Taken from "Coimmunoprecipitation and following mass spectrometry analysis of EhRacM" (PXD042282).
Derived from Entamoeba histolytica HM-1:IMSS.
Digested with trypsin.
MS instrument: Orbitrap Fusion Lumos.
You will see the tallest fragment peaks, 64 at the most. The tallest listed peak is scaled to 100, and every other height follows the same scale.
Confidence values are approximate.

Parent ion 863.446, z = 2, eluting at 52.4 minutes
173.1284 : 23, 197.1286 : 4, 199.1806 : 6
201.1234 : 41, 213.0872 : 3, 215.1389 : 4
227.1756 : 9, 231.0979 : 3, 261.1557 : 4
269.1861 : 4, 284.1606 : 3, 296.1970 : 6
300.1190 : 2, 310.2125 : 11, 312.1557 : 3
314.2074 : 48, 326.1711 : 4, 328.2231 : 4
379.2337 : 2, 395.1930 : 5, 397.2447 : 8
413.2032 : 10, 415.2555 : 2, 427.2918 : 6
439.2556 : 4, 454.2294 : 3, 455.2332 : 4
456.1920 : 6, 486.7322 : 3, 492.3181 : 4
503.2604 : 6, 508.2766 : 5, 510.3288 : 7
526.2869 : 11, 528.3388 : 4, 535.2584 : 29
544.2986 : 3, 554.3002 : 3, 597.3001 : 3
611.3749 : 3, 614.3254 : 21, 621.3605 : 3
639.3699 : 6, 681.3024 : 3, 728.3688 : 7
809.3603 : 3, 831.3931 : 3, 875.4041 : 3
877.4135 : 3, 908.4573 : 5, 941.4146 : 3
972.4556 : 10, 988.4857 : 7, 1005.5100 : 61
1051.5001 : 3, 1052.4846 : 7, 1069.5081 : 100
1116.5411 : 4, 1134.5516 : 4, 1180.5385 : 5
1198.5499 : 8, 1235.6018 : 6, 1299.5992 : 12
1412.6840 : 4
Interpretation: SILLTEPPM[Oxidation]NPQQNK, 0.99
Mods: oxidation on M9
Formula: C74H124N20O25S
Theoretical neutral mass: 1724.8767 Da
Backbone bonds with an ion: 10 of 14
Protein: Actin-related protein 2 (EHI_111050, C4M5I6)
Species: Entamoeba histolytica
Order not shown by the fragments: S1-I2, P11-Q13, N14-K15
Ion assignments: y2 (261.1557), y5 (614.3254), y6 (728.3688), y7 (875.4041), y8 (972.4556), y8^2 (486.7322), y9 (1069.5081), y9^2 (535.2584), y10 (1198.5499), y11 (1299.5992), y12 (1412.6840), b2 (201.1234), b3 (314.2074), b4 (427.2918), b5 (528.3388), y5-NH3 (597.3001), y8-CH4SO (908.4573), y9-CH4SO (1005.5100), y9-NH3 (1052.4846), y9-CH4SO^2 (503.2604), y10-CH4SO (1134.5516), y10-H2O (1180.5385), y11-CH4SO (1235.6018), b3-H2O (296.1970), b5-H2O (510.3288), b6-H2O (639.3699), a2 (173.1284), internal LT-H2O (197.1286), internal IL-CO (199.1806), internal TE-H2O (213.0872), internal LT (215.1389), internal IL (227.1756), internal TE (231.0979), internal LLT-H2O (310.2125), internal LLT (328.2231), internal PPM[Oxidation]N (456.1920), internal PPM[Oxidation]NPQ (681.3024)